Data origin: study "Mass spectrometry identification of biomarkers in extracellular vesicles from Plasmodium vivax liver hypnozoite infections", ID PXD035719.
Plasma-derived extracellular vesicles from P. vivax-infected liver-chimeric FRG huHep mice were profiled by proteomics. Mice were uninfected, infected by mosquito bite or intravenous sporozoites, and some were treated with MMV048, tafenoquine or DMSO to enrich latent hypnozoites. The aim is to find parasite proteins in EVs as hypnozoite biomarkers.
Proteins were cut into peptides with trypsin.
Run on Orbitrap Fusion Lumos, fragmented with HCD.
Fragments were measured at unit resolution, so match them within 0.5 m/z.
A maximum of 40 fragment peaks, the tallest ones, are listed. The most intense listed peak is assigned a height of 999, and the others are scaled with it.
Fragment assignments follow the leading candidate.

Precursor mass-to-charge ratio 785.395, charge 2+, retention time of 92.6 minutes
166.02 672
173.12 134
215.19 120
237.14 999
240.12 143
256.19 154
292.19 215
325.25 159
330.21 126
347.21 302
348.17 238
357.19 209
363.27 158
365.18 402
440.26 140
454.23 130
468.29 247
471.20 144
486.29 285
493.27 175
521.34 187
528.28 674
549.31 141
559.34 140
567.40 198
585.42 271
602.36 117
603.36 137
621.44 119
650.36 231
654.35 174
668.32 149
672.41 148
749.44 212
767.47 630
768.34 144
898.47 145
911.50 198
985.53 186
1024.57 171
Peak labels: y1 (166.02), y2 (237.14), y3 (365.18), y4 (528.28), y8 (898.47), y9 (985.53), b3 (256.19), b4 (357.19), b5 (486.29), b6 (585.42), b7 (672.41), y3-H2O (347.21), b5-H2O (468.29), b6-H2O (567.40), b7-H2O (654.35), b8-H2O (767.47), b10-H2O (911.50), b11-H2O (1024.57)
Best candidate: AALTEVSLGSIYQAM[Oxidation], 99%
Modifications: oxidation on M15 | Monoisotopic mass: 1568.7756 Da | Backbone bonds with an ion: 9 of 14 | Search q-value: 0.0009 | Measured neutral mass: 1568.775 Da | Order taken from the database: A1-L3, L8-I11